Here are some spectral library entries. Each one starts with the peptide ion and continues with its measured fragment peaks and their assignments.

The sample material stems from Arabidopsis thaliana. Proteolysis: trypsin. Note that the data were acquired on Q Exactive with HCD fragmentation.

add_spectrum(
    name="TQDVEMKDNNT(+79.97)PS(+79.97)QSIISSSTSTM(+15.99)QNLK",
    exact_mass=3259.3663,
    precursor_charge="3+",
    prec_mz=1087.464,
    peakList=[(226.242, 96), (226.258, 38), (230.114, 31, "b2"), (235.107, 10), (244.165, 9), (334.176, 13), (345.141, 44, "b3"), (374.240, 11, "y3"), (444.208, 18, "b4"), (573.252, 16, "b5"), (649.336, 10, "y5"), (704.293, 17, "b6"), (825.831, 14, "b14-H3PO4++"), (832.383, 8, "b7"), (837.416, 20, "y7"), (860.344, 12), (869.347, 12, "b15-H3PO4++"), (874.464, 8, "y8-CH4SO"), (903.949, 13, "y17-H3PO4++"), (911.890, 10), (916.875, 12), (926.385, 12), (938.460, 19, "y8"), (947.404, 9, "b8"), (952.940, 14, "y17++"), (953.437, 25, "y17++ isotope"), (965.870, 9, "b16-H2O++"), (982.430, 23, "b17-H3PO4++"), (985.427, 19), (1022.141, 8), (1025.501, 25, "y9"), (1031.920, 9), (1033.918, 9), (1034.406, 43), (1038.452, 20), (1043.133, 10), (1049.133, 18), (1054.461, 13), (1054.803, 43, "precursor-H3PO4+++"), (1061.466, 10, "b9"), (1069.006, 9), (1069.995, 14), (1075.796, 13), (1081.789, 16, "precursor-NH3+++"), (1112.524, 35, "y10"), (1135.564, 17, "y11-CH4SO"), (1155.505, 13), (1175.508, 15, "b10"), (1181.547, 9, "y11-H2O"), (1199.560, 100, "y11"), (1204.488, 15), (1241.522, 9), (1248.643, 15, "y12-CH4SO"), (1258.542, 37, "b11-H3PO4"), (1279.052, 9, "y22++"), (1296.084, 9), (1312.641, 62, "y12"), (1345.582, 8), (1409.616, 9), (1425.726, 15, "y13"), (1512.766, 12, "y14"), (1516.647, 9), (2939.312, 8), (3033.025, 12)]
)
Chance of being right: 98%

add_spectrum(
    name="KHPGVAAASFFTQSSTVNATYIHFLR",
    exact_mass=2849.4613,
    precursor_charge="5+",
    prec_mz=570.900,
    peakList=[(202.108, 23, "b4-NH3++"), (207.113, 12), (212.103, 9, "internal-TQ-H2O"), (226.245, 100), (226.260, 11), (230.114, 16, "internal-TQ"), (231.124, 11), (266.162, 13, "b2"), (285.175, 8), (295.674, 16, "b6++"), (319.684, 8), (331.193, 29, "b7++"), (366.712, 17, "b8++"), (399.547, 13), (401.221, 10, "b9-H2O++"), (410.228, 14, "b9++"), (425.216, 9), (435.272, 13, "y3"), (442.233, 14), (460.258, 8), (474.757, 17, "b10-H2O++"), (482.954, 14), (483.761, 30, "b10++"), (510.787, 8, "y8++"), (511.289, 10, "y8++ isotope"), (519.305, 13, "b5"), (538.946, 7), (539.280, 12), (557.296, 40, "b11++"), (560.694, 9), (563.899, 8), (564.097, 12), (567.807, 39, "y9++"), (590.342, 14, "b6"), (598.813, 20, "b12-H2O++"), (607.822, 18, "b12++"), (617.340, 27, "y10++"), (658.862, 9, "y11-H2O++"), (661.380, 14, "b7"), (668.368, 18), (671.851, 12, "b13++"), (685.418, 17, "y5"), (693.375, 12), (711.381, 25, "y12++"), (723.932, 16), (732.419, 12, "b8"), (736.343, 11), (736.888, 18), (746.888, 9), (754.897, 35, "y13++"), (755.400, 36, "y13++ isotope"), (765.378, 11), (773.416, 8), (791.897, 8), (800.909, 12), (801.431, 9, "b9-H2O"), (810.419, 14, "y14-NH3++"), (818.930, 10, "y14++"), (819.444, 12, "b9"), (848.476, 24, "y6"), (949.526, 23, "y7"), (966.521, 15, "b10"), (1020.572, 9, "y8"), (1134.604, 26, "y9")]
)
Chance of being right: 99%

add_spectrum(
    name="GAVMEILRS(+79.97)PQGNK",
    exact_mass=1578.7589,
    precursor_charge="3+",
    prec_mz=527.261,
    peakList=[(155.118, 11), (171.113, 4, "internal-AV"), (173.129, 3), (183.113, 15), (191.085, 7), (203.121, 21, "internal-VM-CO"), (215.139, 4), (219.080, 5), (226.119, 4, "internal-PQ"), (226.248, 29), (228.134, 29, "b3"), (231.116, 9, "internal-VM"), (233.095, 4, "internal-ME-CO"), (261.090, 12, "internal-ME"), (261.156, 5, "y2"), (318.177, 10, "y3"), (360.160, 4, "internal-VME"), (374.174, 4, "internal-MEI"), (384.709, 3, "y7-H3PO4++"), (431.200, 4), (433.697, 6, "y7++"), (441.253, 4, "y8-H3PO4++"), (451.918, 3), (484.576, 8, "y12+++"), (490.239, 14, "y8++"), (497.794, 10, "y9-H3PO4++"), (506.591, 3), (518.265, 3), (521.255, 3, "precursor-H2O+++"), (521.589, 4, "precursor-NH3+++"), (523.273, 5), (532.281, 3), (543.289, 17, "y5"), (546.782, 21, "y9++"), (553.311, 7), (562.315, 25, "y10-H3PO4++"), (588.823, 5), (590.326, 3), (597.771, 3), (602.297, 24, "y10-H2O++"), (611.303, 47, "y10++"), (619.324, 5), (627.835, 47, "y11-H3PO4++"), (632.339, 9), (636.841, 4), (637.342, 5), (643.358, 3), (646.297, 8), (668.312, 4, "y11-NH3++"), (675.854, 16), (676.822, 100, "y11++"), (677.316, 54), (677.384, 9), (677.879, 10), (678.372, 4), (681.328, 11), (706.328, 6), (710.288, 3, "y6"), (712.382, 6), (717.355, 3, "y12-H2O++"), (724.843, 18), (726.357, 38, "y12++"), (866.388, 3, "y7"), (1063.554, 5)]
)
Chance of being right: 99%

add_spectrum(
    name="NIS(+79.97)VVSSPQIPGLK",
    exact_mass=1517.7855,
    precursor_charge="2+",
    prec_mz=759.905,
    peakList=[(155.118, 4), (175.071, 3), (175.119, 4), (183.113, 2), (200.139, 16, "a2"), (226.082, 6), (226.248, 18), (228.134, 8, "b2"), (244.093, 9), (252.134, 2), (268.166, 3, "internal-IPG"), (270.145, 4), (297.156, 13, "b3-H3PO4"), (304.161, 2), (329.182, 3), (339.166, 3), (355.234, 5), (357.177, 10), (383.229, 4), (391.234, 9), (395.133, 4, "b3"), (396.224, 14, "b4-H3PO4"), (408.188, 8), (414.271, 28, "y4"), (426.198, 8), (431.724, 2), (432.225, 3), (444.209, 3), (451.230, 2), (494.200, 2, "b4"), (495.293, 5, "b5-H3PO4"), (521.272, 4), (524.176, 4), (539.283, 10), (542.186, 3), (557.291, 5), (565.272, 8, "a5"), (593.271, 4, "b5"), (610.311, 5), (614.330, 2), (623.337, 17), (658.882, 3), (701.365, 7), (710.370, 9), (710.919, 13), (752.466, 13, "y7"), (765.390, 2), (766.395, 3), (839.498, 6, "y8"), (845.430, 3), (862.442, 58), (863.444, 100), (926.530, 24, "y9"), (975.525, 7), (976.529, 16), (1007.556, 4, "b10-H3PO4"), (1025.599, 18, "y10"), (1045.550, 4), (1062.557, 6), (1063.561, 19), (1124.664, 4, "y11"), (1176.644, 3), (1193.693, 4, "y12-H3PO4"), (1291.666, 6, "y12")]
)
Chance of being right: 90%

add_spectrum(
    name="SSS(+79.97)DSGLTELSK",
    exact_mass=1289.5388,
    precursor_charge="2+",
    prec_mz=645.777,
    peakList=[(140.011, 3), (147.076, 12, "a2"), (147.113, 9, "y1"), (157.061, 3, "b2-H2O"), (171.149, 4), (175.071, 15, "b2"), (185.056, 2), (199.144, 3), (216.134, 2, "y2-H2O"), (226.082, 6), (226.238, 2), (226.254, 5), (234.145, 18, "y2"), (244.093, 2, "b3-H3PO4"), (254.077, 3), (272.088, 5), (311.098, 1), (329.109, 2), (341.109, 4), (342.070, 2, "b3"), (347.229, 11, "y3"), (359.120, 5, "b4-H3PO4"), (410.132, 2), (414.197, 1), (428.141, 4), (442.193, 3), (446.152, 1, "b5-H3PO4"), (457.097, 2, "b4"), (466.238, 2, "y9-H2O++"), (476.271, 8, "y4"), (485.163, 2), (500.751, 10), (509.721, 2), (509.756, 100, "y10-H3PO4++"), (511.214, 2), (535.262, 1), (544.128, 2, "b5"), (544.267, 7), (553.272, 10, "y11-H3PO4++"), (570.262, 2), (577.319, 23, "y5"), (578.778, 5), (587.783, 21), (596.791, 3, "precursor-H3PO4++"), (598.247, 4), (602.258, 1, "y11++"), (636.772, 6, "precursor-H2O++"), (654.273, 1), (690.403, 7, "y6"), (699.295, 1), (747.425, 22, "y7"), (785.367, 2), (816.445, 1, "y8-H2O"), (828.339, 1), (834.457, 19, "y8"), (918.490, 2), (919.491, 3), (949.484, 10, "y9"), (990.528, 1), (1018.505, 11, "y10-H3PO4"), (1046.500, 3), (1090.573, 2), (1091.577, 4), (1116.481, 10, "y10")]
)
Chance of being right: 99%